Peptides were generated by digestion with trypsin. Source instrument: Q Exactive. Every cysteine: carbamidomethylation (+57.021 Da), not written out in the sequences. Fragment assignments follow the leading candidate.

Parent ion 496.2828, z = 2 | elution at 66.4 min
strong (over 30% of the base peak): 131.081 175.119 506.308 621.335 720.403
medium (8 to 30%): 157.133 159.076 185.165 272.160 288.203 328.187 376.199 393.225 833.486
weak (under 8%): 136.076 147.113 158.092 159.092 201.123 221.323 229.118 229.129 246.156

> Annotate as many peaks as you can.
175.119,y1 +R
246.156,y2 +A
393.225,y3 +F
506.308,y4 +I
621.335,y5 +D
720.403,y6 +V
833.486,y7 +I
159.076,b2 +SA
272.160,b3 +I
158.092,y1-17
229.129,y2-17
376.199,y3-17
131.081,a2
201.123,internal DI-28
229.118,internal DI
328.187,internal IVD

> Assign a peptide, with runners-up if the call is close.
SAIVDIFAR (0.99)